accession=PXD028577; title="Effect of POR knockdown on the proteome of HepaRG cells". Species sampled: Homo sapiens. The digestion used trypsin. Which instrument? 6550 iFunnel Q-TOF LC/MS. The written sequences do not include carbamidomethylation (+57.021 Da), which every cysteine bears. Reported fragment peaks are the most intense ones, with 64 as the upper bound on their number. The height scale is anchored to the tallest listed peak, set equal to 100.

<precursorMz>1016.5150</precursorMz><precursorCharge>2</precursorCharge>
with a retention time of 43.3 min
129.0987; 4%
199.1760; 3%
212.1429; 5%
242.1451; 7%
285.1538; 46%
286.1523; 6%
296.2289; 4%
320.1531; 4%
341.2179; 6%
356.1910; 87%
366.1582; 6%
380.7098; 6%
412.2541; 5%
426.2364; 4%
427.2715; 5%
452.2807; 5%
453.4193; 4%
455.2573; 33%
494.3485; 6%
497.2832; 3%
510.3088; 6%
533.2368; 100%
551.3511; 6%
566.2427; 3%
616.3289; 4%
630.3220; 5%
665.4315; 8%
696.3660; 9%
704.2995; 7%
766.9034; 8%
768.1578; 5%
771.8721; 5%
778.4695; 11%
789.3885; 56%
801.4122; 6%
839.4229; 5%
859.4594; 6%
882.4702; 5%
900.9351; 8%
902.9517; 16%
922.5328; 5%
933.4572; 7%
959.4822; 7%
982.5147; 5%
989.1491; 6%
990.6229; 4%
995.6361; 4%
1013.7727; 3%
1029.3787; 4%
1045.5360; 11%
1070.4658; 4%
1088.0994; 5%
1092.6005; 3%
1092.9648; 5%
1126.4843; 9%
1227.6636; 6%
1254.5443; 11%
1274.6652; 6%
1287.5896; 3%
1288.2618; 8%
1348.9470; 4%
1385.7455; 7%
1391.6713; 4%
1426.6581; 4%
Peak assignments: 285.1538 b3, 341.2179 int. IGAV, 356.1910 b4, 412.2541 int. LIQG, 452.2807 int. PLIQ, 455.2573 b5, 533.2368 y4, 778.4695 b8, 789.3885 y13++, 902.9517 y16++, 959.4822 y17++, 1092.6005 b11, 1126.4843 y9, 1254.5443 y10
What it could be:
1. [+43.0058]-AIGAVPLIQGEYMIPCEK (90%)
Molecular formula: C90H146N22O27S2
Monoisotopic mass: 2031.0169 Da
Precursor error: -0.7 ppm
Backbone bonds with an ion: 9 of 17
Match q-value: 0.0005
Protein match: Cathepsin D (CTSD, P07339)
Residues: 314-331
Species: Homo sapiens
Order not fixed by the main ion series: P6-I8, G10-E11, Y12-I14, P15-K18